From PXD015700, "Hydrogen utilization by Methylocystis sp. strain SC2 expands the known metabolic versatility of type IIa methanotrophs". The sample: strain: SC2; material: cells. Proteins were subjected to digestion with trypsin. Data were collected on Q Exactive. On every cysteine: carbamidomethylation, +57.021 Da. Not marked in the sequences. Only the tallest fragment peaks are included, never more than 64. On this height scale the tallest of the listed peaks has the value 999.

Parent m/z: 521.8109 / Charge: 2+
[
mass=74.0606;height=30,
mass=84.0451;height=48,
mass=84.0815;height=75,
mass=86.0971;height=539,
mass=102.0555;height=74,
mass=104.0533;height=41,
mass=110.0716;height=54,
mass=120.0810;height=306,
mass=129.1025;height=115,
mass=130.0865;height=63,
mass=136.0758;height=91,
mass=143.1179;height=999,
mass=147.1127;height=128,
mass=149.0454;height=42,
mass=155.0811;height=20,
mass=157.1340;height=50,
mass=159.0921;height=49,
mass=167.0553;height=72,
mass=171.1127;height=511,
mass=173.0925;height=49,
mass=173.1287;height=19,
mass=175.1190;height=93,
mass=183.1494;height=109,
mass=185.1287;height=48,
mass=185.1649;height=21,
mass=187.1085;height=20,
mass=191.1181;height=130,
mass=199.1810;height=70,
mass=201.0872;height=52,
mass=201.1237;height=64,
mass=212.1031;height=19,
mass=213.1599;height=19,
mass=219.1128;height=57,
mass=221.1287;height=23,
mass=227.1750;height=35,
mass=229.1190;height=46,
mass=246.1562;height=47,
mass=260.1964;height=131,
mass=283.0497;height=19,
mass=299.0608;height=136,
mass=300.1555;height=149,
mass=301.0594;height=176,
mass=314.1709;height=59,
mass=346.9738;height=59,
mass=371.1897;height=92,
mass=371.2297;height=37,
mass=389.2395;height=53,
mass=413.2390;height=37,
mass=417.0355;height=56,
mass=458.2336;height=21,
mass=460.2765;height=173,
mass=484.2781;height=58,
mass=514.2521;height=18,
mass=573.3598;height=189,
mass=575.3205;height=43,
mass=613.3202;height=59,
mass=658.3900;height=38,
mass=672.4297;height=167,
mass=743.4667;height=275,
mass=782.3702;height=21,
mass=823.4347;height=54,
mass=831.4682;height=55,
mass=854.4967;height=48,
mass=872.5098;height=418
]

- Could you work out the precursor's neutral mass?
  Take the m/z, subtract 1.00728, multiply what remains by 2, and you get 1041.607 Da.

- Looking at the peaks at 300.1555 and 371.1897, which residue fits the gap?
  A residue mass of 71.0371, that of alanine (A), matches the observed gap of 71.0342.

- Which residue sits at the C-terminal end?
  Residue: lysine (K).

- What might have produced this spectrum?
  AVEAVLAELK
Chance of being right: 0.99

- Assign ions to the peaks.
  * 147.1127 = y1
* 260.1964 = y2
* 389.2395 = y3
* 460.2765 = y4
* 573.3598 = y5
* 672.4297 = y6
* 743.4667 = y7
* 872.5098 = y8
* 171.1127 = b2
* 300.1555 = b3
* 371.1897 = b4
* 129.1025 = y1-H2O
* 130.0865 = y1-NH3
* 371.2297 = y3-H2O
* 854.4967 = y8-H2O
* 143.1179 = a2
* 157.1340 = internal LA-CO
* 173.0925 = internal EA-CO
* 185.1287 = internal LA
* 185.1649 = internal VL-CO
* 201.0872 = internal EA
* 201.1237 = internal VE-CO
* 213.1599 = internal VL
* 229.1190 = internal VE
* 314.1709 = internal LAE
* 413.2390 = internal EAVL
* 84.0451 = imm E-H2O
* 84.0815 = imm K-NH3
* 86.0971 = imm L/I
* 102.0555 = imm E

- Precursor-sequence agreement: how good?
  Calc. m/z 521.8108, error +0.2 ppm.